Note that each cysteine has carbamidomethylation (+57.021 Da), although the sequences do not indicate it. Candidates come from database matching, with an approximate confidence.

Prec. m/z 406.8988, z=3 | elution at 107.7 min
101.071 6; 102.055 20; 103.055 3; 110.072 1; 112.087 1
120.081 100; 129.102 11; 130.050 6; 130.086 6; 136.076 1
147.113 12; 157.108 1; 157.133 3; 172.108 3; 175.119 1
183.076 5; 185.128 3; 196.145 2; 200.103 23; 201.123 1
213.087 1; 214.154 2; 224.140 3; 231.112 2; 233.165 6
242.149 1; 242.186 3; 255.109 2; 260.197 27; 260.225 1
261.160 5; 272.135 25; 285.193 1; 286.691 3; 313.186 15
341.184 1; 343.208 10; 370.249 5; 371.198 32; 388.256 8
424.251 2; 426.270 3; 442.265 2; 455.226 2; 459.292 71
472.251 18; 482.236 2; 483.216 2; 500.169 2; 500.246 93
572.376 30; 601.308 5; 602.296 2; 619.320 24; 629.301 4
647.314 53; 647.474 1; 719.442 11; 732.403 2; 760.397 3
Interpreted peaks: 147.113 is y1 +K; 260.197 is y2 +L; 388.256 is y3 +Q; 459.292 is y4 +A; 572.376 is y5 +L; 286.691 is y5++; 719.442 is y6 +F; 272.135 is b2 +RD; 500.246 is b4 +VE; 647.314 is b5 +F; 760.397 is b6 +L; 129.102 is y1-H2O; 130.086 is y1-NH3; 242.186 is y2-H2O; 442.265 is y4-NH3; 255.109 is b2-NH3; 482.236 is b4-H2O; 483.216 is b4-NH3; 629.301 is b5-H2O; 343.208 is a3; 472.251 is a4; 619.320 is a5; 732.403 is a6; 157.133 is internal-LA-CO; 172.108 is internal-AQ-CO; 185.128 is internal-LA; 200.103 is internal-AQ; 214.154 is internal-QL-CO; 233.165 is internal-FL-CO; 242.149 is internal-QL; 261.160 is internal-FL; 313.186 is internal-LAQ; 426.270 is internal-LAQL; 101.071 is immonium Q; 102.055 is immonium E; 112.087 is immonium R-NH3; 120.081 is immonium F
Match: RDVEFLAQLK (99%)
Modified residues: none; Elemental formula: C55H91N15O16; Matched intensity: 88%; Bond coverage: 7 of 9; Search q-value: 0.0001; Protein match: Phosphatidylinositol 5-phosphate 4-kinase type-2 beta (PIP4K2B, P78356); Protein positions: 266-275

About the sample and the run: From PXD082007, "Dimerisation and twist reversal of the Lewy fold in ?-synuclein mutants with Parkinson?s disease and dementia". Sample species: Homo sapiens. Sample details: material: brain; extract: sarkosyl-insoluble fraction; method: label-free LC-MS/MS, Q Exactive Plus. Digested with trypsin. The fragments were produced by HCD.